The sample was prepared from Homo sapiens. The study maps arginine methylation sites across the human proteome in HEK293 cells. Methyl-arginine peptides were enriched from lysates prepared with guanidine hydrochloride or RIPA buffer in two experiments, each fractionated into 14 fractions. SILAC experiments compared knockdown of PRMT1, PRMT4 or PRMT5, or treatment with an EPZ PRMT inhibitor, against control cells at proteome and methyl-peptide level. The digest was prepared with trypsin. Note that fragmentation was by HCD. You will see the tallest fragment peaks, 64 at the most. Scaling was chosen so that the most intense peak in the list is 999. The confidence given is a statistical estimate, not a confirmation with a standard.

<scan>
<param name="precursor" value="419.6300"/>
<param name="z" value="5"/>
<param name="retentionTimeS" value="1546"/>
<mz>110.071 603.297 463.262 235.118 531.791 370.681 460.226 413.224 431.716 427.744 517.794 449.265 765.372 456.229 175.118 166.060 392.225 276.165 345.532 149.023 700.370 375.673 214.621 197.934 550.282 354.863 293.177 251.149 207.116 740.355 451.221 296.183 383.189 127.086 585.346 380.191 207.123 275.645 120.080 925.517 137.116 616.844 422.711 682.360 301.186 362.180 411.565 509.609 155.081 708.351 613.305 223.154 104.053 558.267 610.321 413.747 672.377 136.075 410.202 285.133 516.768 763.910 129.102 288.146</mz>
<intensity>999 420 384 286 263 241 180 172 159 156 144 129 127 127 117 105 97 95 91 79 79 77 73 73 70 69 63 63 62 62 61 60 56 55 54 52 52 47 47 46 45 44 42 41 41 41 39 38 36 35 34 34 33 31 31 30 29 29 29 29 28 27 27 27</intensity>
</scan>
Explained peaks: 110.07 = imm H, 127.09 = internal-GP-CO, 155.08 = internal-GP, 175.12 = y1, 207.12 = y3^2, 214.62 = b3^2, 223.15 = internal-HL-CO, 251.15 = internal-HL, 275.65 = y4^2, 276.17 = y2, 288.15 = y8^3, 296.18 = b2-NH3, 354.86 = b9^3, 383.19 = y7^2, 392.23 = b6^2, 411.57 = b11^3, 413.22 = y3, 422.71 = y8-H2O^2, 427.74 = b7^2, 431.72 = y8^2, 451.22 = y9-H2O^2, 460.23 = y9^2, 463.26 = b8^2, 516.77 = y10^2, 531.79 = b9^2, 550.28 = y4, 616.84 = b11^2, 708.35 = y6, 763.91 = b15-H2O^2, 765.37 = y7, 925.52 = b8
Proposed peptide: RRDLIEAAHLGPGGTHHTR
Confidence: highly likely
Not ruled out: -
Modifications: none
Elemental formula: C88H144N34O26
Error: +6.9 ppm
Share of listed intensity explained: 58%
Backbone bonds with an ion: 13 of 18
Source protein: Zinc finger and BTB domain-containing protein 11 (ZBTB11, O95625)
Protein positions: 71-89
Protein's organism: Homo sapiens
Observed mass: 2093.114 Da